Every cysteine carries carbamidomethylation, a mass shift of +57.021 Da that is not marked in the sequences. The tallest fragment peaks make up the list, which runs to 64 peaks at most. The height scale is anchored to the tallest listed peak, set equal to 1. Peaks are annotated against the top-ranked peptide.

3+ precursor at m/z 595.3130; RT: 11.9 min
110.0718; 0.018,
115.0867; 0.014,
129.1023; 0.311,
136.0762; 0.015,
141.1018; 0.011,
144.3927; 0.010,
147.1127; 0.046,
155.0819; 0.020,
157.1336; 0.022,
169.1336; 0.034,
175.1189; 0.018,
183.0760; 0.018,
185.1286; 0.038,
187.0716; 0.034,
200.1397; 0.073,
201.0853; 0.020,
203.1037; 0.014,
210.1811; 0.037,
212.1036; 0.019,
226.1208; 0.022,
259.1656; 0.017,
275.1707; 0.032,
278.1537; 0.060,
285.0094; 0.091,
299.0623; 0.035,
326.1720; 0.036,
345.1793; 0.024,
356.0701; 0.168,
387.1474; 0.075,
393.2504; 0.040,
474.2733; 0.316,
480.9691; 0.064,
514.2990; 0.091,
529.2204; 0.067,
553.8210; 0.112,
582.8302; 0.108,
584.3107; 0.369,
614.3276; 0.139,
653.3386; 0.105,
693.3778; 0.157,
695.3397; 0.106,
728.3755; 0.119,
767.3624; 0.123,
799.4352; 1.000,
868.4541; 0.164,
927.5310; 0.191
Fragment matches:
mz,ion
147.1127,y1
278.1537,y2
474.2733,y4
799.4352,y7
927.5310,y8
728.3755,y14^2
200.1397,b2
129.1023,y1-H2O
326.1720,int. PVE
387.1474,int. EAGE
Ranked matches:
#1 AKEAGEEAAKPVEPVMK - probable
Formula: C77H130N20O26S | Matched intensity: 48% | Protein: Heat shock protein 90C (HSP90C, Q66T67) | Protein positions: 312-328 | Species: Chlamydomonas reinhardtii | Neutral mass: 1782.917 Da | Order not shown by the fragments: A1-K2, A4-A9, P11-E13, P14-V15

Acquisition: Organism: Chlamydomonas reinhardtii. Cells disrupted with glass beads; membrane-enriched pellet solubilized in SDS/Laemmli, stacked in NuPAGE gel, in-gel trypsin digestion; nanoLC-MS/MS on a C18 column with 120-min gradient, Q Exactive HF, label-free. The digesting enzyme was trypsin. The instrument was Q Exactive HF.